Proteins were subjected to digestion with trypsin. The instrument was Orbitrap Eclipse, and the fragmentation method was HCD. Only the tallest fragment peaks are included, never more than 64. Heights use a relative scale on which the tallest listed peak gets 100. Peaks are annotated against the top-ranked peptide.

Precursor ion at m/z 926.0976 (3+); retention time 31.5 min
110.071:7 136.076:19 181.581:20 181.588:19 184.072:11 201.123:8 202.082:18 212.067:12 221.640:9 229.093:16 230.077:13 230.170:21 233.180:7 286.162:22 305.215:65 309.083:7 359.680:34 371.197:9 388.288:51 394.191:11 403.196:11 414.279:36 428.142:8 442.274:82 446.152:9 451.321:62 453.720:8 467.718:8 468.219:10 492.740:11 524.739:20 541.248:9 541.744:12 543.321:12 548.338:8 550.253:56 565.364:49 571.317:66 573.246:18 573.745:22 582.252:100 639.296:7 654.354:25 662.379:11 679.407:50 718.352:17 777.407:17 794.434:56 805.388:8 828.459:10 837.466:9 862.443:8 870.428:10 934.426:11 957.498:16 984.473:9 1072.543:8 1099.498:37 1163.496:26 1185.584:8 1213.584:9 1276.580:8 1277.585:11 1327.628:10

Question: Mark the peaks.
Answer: 110.071 -> Imm-H, 136.076 -> Imm-Y, 184.072 -> internal-NS-H2O, 202.082 -> internal-NS, 221.640 -> b1++, 229.093 -> internal-NN, 230.077 -> internal-ND, 286.162 -> b2++, 305.215 -> intact tag, 359.680 -> b3++, 394.191 -> b4-H2O++, 403.196 -> b4++, 414.279 -> a1, 442.274 -> b1, 446.152 -> internal-SEND, 451.321 -> y1, 467.718 -> b5++, 524.739 -> b6++, 543.321 -> a2, 548.338 -> y2-NH3, 565.364 -> y2, 571.317 -> b2, 573.246 -> b7-H2O++, 573.745 -> b7-NH3++, 582.252 -> b7++, 654.354 -> b3-CH4SO, 662.379 -> y3-NH3, 679.407 -> y3, 718.352 -> b3, 777.407 -> y4-NH3, 794.434 -> y4, 805.388 -> b4, 870.428 -> b5-CH4SO, 934.426 -> b5, 957.498 -> y5, 984.473 -> b6-CH4SO, 1099.498 -> b7-CH4SO, 1163.496 -> b7, 1185.584 -> y7, 1276.580 -> b8, 1277.585 -> b8 13C

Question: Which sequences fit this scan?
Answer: [+304.2071]-HEM[+15.9949]SENDINSNNNYDNNK[+304.2071]
P(correct): 0.99